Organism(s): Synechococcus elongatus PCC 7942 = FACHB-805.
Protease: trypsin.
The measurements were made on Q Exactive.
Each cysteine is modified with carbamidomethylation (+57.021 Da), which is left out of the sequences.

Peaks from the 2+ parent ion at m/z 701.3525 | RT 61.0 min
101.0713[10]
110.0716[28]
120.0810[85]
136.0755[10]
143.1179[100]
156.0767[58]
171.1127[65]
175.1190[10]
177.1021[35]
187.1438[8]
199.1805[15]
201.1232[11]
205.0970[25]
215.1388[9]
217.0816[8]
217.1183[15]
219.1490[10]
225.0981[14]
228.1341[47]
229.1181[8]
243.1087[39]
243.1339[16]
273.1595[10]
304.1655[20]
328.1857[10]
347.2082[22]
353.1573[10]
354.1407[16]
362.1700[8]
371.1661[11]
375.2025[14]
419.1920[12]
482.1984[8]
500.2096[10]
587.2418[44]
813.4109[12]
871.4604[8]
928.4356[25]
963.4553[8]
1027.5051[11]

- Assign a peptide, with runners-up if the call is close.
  {"AVGFVDLISEQSH": "very high"}

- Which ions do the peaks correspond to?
  143.1179: a2, 120.0810: F immonium, 171.1127: b2, 156.0767: y1, 228.1341: b3, 587.2418: y5, 243.1087: y2, 177.1021: int(GF-CO), 110.0716: H immonium, 928.4356: y8, 205.0970: int(GF), 347.2082: a4, 304.1655: int(VGF), 354.1407: y3-NH3, 225.0981: y2-H2O, 375.2025: b4, 813.4109: y7, 419.1920: int(GFVD), 201.1232: int(IS), 1027.5051: y9, 371.1661: y3, 353.1573: y3-H2O, 328.1857: int(VDL), 500.2096: y4, 101.0713: Q immonium, 229.1181: int(DL), 362.1700: int(FVD), 482.1984: y4-H2O, 217.0816: int(SE)

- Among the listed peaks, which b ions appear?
  b2, b3 and b4.

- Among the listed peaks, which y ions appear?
  y1, y2, y3, y4, y5, y7, y8 and y9.

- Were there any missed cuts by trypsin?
  Count: 0.